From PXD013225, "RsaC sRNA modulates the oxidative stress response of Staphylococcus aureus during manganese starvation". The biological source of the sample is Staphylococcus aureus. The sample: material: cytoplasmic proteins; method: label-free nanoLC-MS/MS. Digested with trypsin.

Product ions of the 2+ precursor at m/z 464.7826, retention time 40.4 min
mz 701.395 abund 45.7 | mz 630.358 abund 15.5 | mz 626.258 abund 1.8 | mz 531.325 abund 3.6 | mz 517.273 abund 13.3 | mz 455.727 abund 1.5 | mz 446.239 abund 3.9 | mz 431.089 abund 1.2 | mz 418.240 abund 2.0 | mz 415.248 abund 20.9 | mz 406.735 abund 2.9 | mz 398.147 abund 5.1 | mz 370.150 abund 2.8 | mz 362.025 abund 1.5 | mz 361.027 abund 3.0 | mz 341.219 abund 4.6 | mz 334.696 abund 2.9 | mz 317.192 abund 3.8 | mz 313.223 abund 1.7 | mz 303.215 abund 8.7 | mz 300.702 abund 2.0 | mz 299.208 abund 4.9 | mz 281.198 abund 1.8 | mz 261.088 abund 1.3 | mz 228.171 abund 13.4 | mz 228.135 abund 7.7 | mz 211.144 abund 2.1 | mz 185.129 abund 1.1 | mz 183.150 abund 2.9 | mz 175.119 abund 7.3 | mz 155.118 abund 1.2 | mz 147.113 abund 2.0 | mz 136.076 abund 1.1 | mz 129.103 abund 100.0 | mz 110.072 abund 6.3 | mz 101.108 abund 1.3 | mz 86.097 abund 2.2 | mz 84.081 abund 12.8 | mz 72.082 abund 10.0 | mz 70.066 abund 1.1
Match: VKALAEAAR [0.99]
Modifications: none; Chemical formula: C40H73N13O12; Theoretical neutral mass: 927.5502 Da; Mass error: +0.5 ppm; Bond coverage: 7 of 8; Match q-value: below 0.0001; Residues whose order the peaks leave open: none
Peak annotations:
* 72.082 = imm. V
* 84.081 = imm. K-NH3
* 86.097 = imm. L/I
* 101.108 = imm. K
* 175.119 = y1
* 185.129 = AL internal
* 211.144 = b2-NH3
* 228.171 = b2
* 281.198 = b3-H2O
* 299.208 = b3
* 313.223 = KAL internal
* 317.192 = y3
* 406.735 = y8-NH3²⁺
* 415.248 = y8²⁺
* 446.239 = y4
* 517.273 = y5
* 630.358 = y6
* 701.395 = y7